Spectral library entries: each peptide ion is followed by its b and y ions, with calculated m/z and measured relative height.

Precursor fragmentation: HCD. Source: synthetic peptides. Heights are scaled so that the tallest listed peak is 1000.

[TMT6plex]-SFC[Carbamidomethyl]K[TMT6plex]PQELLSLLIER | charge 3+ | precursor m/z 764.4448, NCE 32
[175.119, 833] y1+
[304.162, 83] y2+
[317.202, 146] b1+
[417.246, 83] y3+
[464.271, 104] b2+
[491.283, 1000] b4++
[530.330, 104] y4+
[539.810, 42] b5++
[603.839, 312] b6++
[624.301, 104] b3+
[643.414, 83] y5+
[655.888, 62] y11++
[668.360, 833] b7++
[724.902, 667] b8++
[730.446, 292] y6+
[781.444, 583] b9++
[824.960, 604] b10++
[834.516, 167] y12++
[843.530, 271] y7+
[881.502, 562] b11++
[914.532, 208] y13++
[938.044, 667] b12++
[956.614, 312] y8+
[981.559, 62] b4+
[988.066, 292] y14++
[994.586, 188] b13++
[1059.108, 562] b14++
[1085.656, 167] y9+
[1213.715, 42] y10+
[1310.768, 417] y11+

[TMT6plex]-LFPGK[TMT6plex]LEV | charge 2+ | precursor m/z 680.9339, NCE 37
[343.254, 1000] b1+
[436.276, 100] y6++
[490.323, 750] b2+
[501.331, 230] b5++
[509.810, 50] y7++
[557.873, 140] b6++
[587.375, 20] b3+
[622.394, 370] b7++
[644.397, 30] b4+
[717.471, 70] y4+
[774.492, 90] y5+
[871.545, 910] y6+
[1018.613, 370] y7+

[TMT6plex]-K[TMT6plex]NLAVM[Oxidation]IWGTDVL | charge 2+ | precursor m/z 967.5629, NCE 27
[231.170, 30] y2+
[504.266, 10] y5+
[566.352, 220] b6++
[587.428, 40] b1+
[622.894, 470] b7++
[690.346, 140] y6+
[701.471, 30] b2+
[715.933, 340] b8++
[744.444, 190] b9++
[794.968, 200] b10++
[803.430, 20] y7+
[814.555, 50] b3+
[852.481, 1000] b11++
[885.592, 90] b4+
[902.016, 590] b12++
[950.465, 20] y8+
[984.661, 140] b5+
[1131.696, 70] b6+
[1244.780, 110] b7+
[1430.859, 20] b8+
[1487.881, 10] b9+

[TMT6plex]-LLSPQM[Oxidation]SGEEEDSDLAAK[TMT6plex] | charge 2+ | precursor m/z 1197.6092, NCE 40
[343.254, 1000] b1+
[376.276, 510] y1+
[447.313, 450] y2+
[456.338, 730] b2+
[518.350, 330] y3+
[543.370, 680] b3+
[631.434, 490] y4+
[640.423, 20] b4+
[746.461, 100] y5+
[768.482, 230] b5+
[833.493, 340] y6+
[915.517, 20] b6+
[948.520, 130] y7+
[1002.549, 20] b7+
[1059.571, 40] b8+
[1077.562, 90] y8+
[1206.605, 80] y9+
[1317.656, 30] b10+
[1335.648, 20] y10+
[1392.669, 110] y11+
[1479.701, 90] y12+
[1763.784, 10] b14+

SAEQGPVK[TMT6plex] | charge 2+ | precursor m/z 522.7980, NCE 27
[159.076, 190] b2+
[288.119, 220] b3+
[315.213, 110] y4++
[376.276, 420] y1+
[379.242, 270] y5++
[416.178, 220] b4+
[443.763, 100] y6++
[473.199, 180] b5+
[475.344, 40] y2+
[572.397, 800] y3+
[629.418, 1000] y4+
[757.477, 90] y5+

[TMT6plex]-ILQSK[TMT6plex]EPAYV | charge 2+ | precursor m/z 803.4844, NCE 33
[281.150, 90] y2+
[343.254, 540] b1+
[352.187, 10] y3+
[449.239, 150] y4+
[456.338, 260] b2+
[514.847, 160] b5++
[578.282, 10] y5+
[579.368, 1000] b6++
[584.397, 200] b3+
[627.895, 170] b7++
[663.413, 940] b8++
[671.429, 60] b4+
[744.945, 750] b9++
[935.540, 50] y6+
[1022.572, 120] y7+
[1028.687, 30] b5+
[1150.631, 100] y8+
[1157.729, 110] b6+
[1263.715, 210] y9+
[1325.819, 10] b8+

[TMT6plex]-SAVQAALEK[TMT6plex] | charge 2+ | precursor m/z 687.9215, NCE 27
[317.202, 430] b1+
[376.276, 970] y1+
[388.239, 630] b2+
[487.308, 1000] b3+
[505.318, 520] y2+
[615.366, 710] b4+
[618.402, 430] y3+
[686.403, 670] b5+
[689.440, 680] y4+
[757.441, 470] b6+
[760.477, 570] y5+
[870.525, 330] b7+
[888.535, 680] y6+
[987.604, 300] y7+
[999.567, 490] b8+
[1058.641, 240] y8+

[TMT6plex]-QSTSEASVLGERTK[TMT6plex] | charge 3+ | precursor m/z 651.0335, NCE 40
[317.216, 231] y3++
[358.229, 539] b1+
[376.276, 846] y1+
[445.261, 154] b2+
[466.790, 77] y6++
[477.323, 461] y2+
[546.308, 308] b3+
[559.840, 77] y8++
[595.359, 231] y9++
[633.341, 308] b4+
[703.396, 154] y11++
[737.889, 77] b12++
[753.920, 154] y12++
[762.383, 692] b5+
[788.412, 154] b13++
[797.436, 1000] y13++
[819.489, 231] y5+
[833.420, 461] b6+
[920.452, 769] b7+
[932.573, 308] y6+
[1019.521, 231] b8+
[1118.673, 231] y8+
[1132.605, 77] b9+
[1189.710, 231] y9+
[1318.753, 77] y10+
[1405.785, 154] y11+
[1593.865, 154] y13+